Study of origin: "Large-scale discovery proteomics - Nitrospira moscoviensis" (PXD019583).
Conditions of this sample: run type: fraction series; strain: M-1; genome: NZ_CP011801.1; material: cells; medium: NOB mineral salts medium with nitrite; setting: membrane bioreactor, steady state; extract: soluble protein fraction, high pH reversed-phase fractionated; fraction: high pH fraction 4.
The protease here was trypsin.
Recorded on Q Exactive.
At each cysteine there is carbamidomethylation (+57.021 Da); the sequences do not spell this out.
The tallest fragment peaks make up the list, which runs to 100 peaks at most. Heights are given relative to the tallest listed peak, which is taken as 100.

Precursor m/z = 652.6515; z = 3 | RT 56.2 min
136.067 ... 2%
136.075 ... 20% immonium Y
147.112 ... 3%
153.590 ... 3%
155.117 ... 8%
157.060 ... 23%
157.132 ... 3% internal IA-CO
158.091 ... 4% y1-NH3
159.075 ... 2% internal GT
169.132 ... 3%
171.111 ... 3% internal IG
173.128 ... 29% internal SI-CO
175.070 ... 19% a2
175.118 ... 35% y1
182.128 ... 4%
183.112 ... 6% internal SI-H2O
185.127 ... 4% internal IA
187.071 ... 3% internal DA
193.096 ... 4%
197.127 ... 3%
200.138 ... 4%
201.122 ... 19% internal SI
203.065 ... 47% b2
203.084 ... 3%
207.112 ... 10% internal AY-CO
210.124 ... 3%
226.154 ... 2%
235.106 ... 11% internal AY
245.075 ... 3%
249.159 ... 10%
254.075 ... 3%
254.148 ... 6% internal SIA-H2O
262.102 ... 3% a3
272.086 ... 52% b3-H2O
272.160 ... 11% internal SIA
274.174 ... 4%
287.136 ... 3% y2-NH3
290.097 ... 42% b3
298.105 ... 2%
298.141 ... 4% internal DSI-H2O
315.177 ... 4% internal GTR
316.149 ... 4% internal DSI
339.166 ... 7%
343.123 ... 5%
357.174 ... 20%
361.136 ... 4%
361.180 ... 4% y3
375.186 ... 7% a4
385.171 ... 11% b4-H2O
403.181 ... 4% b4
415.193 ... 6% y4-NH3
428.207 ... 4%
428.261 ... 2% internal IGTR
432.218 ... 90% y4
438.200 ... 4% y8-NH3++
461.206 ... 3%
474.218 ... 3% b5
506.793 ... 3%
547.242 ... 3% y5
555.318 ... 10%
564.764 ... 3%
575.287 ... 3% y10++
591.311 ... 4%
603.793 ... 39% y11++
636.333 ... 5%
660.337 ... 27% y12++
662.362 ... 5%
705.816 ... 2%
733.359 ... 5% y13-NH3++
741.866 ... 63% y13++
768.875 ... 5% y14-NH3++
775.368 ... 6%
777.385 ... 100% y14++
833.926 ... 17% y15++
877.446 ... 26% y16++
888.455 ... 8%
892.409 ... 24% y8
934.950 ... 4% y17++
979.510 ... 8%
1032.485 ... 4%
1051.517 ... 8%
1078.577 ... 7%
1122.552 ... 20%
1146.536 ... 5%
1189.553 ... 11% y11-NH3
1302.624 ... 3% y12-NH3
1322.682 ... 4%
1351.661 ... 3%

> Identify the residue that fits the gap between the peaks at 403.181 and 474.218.
Observed 71.037, residue mass 71.037, matched to alanine (A).

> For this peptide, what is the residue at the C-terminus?
R, that is, arginine.

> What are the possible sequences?
SDSIAYIGTRPTFDAGER (99%)